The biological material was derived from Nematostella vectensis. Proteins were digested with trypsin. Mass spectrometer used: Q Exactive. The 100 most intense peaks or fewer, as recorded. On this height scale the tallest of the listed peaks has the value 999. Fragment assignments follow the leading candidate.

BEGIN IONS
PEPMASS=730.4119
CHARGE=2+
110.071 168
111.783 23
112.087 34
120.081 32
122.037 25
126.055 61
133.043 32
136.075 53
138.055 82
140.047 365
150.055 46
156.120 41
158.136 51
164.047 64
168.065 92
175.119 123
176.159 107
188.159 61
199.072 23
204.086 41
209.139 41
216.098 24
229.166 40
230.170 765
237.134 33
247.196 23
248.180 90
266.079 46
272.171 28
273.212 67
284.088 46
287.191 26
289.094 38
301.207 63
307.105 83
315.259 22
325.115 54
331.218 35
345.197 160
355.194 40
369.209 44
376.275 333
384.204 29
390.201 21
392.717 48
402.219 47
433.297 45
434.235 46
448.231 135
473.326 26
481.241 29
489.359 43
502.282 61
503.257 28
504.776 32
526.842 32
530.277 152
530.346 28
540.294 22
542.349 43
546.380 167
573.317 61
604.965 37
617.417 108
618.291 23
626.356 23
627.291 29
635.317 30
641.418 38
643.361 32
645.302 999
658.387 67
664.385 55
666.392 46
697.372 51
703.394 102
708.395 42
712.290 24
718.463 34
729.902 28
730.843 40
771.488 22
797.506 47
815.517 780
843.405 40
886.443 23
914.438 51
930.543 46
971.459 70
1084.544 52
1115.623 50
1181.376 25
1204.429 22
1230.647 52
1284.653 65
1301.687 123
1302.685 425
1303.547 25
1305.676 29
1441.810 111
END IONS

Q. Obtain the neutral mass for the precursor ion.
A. Take the m/z, subtract 1.00728, multiply what remains by 2, and you get 1458.809 Da.

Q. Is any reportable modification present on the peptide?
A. Yes. To be listed: a TMT 6/10/11-plex tag on the N-terminus and a TMT 6/10/11-plex tag on K10.

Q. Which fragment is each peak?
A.
intact tag 230.170
b1 345.197
y1 376.275
b2-H2O 384.204
b2 402.219
y2 489.359
a3 502.282
b3 530.277
y3 546.380
y4 617.417
b4-H2O 627.291
b4 645.302
y5 718.463
y6-H2O 797.506
y6 815.517
b6 843.405
a7 886.443
b7 914.438
y7 930.543
b8 971.459
b9 1084.544
y9 1115.623

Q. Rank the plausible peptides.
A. [+229.1629]-DGQDPTAGLK[+229.1629] (99%)

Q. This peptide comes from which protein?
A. RRM domain-containing protein (NEMVEDRAFT_v1g209974, A7SC28), residues 95 to 104.

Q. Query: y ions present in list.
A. y1, y2, y3, y4, y5, y6, y7 and y9.

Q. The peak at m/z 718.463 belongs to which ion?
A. The ion observed at m/z 718.463 is y5. It represents the last 5 residues (TAGLK), charge 1+.

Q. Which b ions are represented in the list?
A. b1, b2, b3, b4, b6, b7, b8 and b9.